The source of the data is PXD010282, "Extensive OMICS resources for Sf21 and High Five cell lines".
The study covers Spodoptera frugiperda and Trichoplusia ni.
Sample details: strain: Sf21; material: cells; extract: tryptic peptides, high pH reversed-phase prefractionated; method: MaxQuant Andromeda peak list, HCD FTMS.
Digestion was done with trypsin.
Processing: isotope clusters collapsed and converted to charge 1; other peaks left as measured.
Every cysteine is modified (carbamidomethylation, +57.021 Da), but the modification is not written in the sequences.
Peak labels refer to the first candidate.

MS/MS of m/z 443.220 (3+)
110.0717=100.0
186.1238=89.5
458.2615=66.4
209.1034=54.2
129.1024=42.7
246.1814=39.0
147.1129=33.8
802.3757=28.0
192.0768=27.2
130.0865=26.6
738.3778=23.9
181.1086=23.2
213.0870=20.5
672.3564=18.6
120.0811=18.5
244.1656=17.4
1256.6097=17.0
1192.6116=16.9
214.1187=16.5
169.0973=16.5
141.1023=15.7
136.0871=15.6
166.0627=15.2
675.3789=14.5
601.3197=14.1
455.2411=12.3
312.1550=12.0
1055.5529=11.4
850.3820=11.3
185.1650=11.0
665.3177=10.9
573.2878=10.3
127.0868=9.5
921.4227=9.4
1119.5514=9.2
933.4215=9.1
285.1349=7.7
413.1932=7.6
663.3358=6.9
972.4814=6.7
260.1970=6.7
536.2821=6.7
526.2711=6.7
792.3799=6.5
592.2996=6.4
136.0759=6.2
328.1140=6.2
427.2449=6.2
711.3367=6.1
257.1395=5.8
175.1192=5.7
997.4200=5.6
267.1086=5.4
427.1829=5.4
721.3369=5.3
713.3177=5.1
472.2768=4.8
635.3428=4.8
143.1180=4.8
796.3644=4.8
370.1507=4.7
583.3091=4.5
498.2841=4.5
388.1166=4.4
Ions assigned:
  147.1129 y1
  260.1970 y2
  665.3177 y5
  802.3757 y6
  972.4814 y8
  1119.5514 y9
  1256.6097 y10
  209.1034 b2
  413.1932 b4
  663.3358 b6
  792.3799 b7
  921.4227 b8
  129.1024 y1-H2O
  130.0865 y1-NH3
  472.2768 y4-CH4SO
  601.3197 y5-CH4SO
  738.3778 y6-CH4SO
  1055.5529 y9-CH4SO
  1192.6116 y10-CH4SO
  181.1086 a2
  635.3428 a6
  455.2411 int. HFGI
  110.0717 H immonium
  120.0811 F immonium
Top candidate: AHFGIHEEM[Oxidation]LK (0.99)
Calculated mass: 1326.6391 Da
Explained intensity: 47%
Backbone bonds with an ion: 10 of 10
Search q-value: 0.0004
Measured neutral mass: 1326.638 Da
Stretches of unproven order: none